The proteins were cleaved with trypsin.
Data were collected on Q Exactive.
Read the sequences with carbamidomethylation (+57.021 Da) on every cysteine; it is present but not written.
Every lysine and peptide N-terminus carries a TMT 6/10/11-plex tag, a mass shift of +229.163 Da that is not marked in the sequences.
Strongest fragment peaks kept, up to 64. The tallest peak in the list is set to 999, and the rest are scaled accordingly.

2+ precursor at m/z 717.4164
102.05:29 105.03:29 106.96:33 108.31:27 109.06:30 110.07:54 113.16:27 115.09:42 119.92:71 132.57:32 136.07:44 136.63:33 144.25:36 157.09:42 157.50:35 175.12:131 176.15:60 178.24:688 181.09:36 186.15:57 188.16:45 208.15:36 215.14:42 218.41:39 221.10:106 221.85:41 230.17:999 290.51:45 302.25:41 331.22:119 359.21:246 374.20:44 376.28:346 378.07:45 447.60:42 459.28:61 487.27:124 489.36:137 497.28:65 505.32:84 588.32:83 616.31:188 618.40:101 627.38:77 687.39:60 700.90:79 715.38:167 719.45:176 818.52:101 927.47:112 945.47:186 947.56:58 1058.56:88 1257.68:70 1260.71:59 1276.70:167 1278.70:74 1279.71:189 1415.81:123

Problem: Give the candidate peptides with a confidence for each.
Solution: EQEVTELK
Conf.: high, 99%

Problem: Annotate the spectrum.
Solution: intact tag = 230.17, y1 = 376.28, b1 = 359.21, b3 = 616.31, b6 = 945.47, y4 = 719.45, b4 = 715.38, y2 = 489.36, b2 = 487.27, a1 = 331.22, b6-H2O = 927.47, y3 = 618.40, y5 = 818.52, b7 = 1058.56, a3 = 588.32, a2 = 459.28, a4 = 687.39, y6 = 947.56, imm E = 102.05

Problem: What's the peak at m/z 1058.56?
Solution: m/z 1058.56 is due to b7, that is, the first 7 residues (EQEVTEL), charge 1+.